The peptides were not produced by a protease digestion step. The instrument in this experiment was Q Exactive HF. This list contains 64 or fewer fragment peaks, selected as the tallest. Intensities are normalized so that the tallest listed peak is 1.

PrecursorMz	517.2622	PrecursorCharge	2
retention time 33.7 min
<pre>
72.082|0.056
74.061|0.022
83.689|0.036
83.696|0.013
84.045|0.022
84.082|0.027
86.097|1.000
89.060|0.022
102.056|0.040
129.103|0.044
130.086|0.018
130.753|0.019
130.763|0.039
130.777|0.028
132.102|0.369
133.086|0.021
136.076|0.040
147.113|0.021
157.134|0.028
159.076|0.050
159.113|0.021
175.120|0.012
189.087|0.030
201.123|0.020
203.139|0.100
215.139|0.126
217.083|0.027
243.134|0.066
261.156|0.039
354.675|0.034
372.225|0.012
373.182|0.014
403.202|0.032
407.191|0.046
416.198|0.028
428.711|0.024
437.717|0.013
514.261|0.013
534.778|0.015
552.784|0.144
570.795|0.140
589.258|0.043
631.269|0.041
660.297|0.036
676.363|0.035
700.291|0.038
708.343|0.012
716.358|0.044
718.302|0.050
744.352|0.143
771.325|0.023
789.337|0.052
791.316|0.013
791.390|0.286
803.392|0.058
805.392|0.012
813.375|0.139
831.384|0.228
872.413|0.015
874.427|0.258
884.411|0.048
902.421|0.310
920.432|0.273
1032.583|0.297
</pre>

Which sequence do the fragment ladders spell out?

The 2+ precursor ion, m/z 517.2622, has neutral mass 1032.510 Da.

Reading the y ions from the C-terminus, with water plus a proton (19.018) as the start:
y1 132.102: +113.084 = L/I
y2 203.139: +71.037 = A
y 676.363: +473.224 = a stretch that the mass alone does not identify
y 791.390: +115.027 = D
y 920.432: +129.042 = E
Delta mass, final y ion to intact peptide (MH+): 113.09 = L/I

For the b series, read from the N-terminus and start from a proton (1.007):
b2 243.134: +242.127 = possibly E + L/I, or K + N
b4 514.261: +271.127 = possibly D + R
b6 744.352: +230.091 = possibly E + T, or M + V
b7 831.384: +87.032 = S
b8 902.421: +71.037 = A
What remains between the final b ion and the whole peptide (MH+, less water)? 113.09 = L/I

Given the precursor mass, the b ion at 514.261 and the y ion at 676.363 break bonds that are 156.10 apart: R

These steps get as far as LEDR{230.091}SAL, leaving the gaps open. L is written for L/I.

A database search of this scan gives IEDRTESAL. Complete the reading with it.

TE weighs 230.090, for the gap of 230.091.
Calculated mass 1032.509 Da; observed 1032.510 Da.

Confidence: firm, 99%
Assigned peaks: imm. T at 74.06; imm. E-H2O at 84.05; imm. L/I at 86.10; imm. E at 102.06; y1 at 132.10; int SA at 159.08; int ES-CO at 189.09; y2 at 203.14; a2 at 215.14; int ES at 217.08; b2 at 243.13; int DRT at 373.18; b7-H2O^2+ at 407.19; b7^2+ at 416.20; b4 at 514.26; y6 at 676.36; a6 at 716.36; b6 at 744.35; y7 at 791.39; a7 at 803.39; b7-H2O at 813.38; b7 at 831.38; a8 at 874.43; b8-H2O at 884.41; b8 at 902.42; y8 at 920.43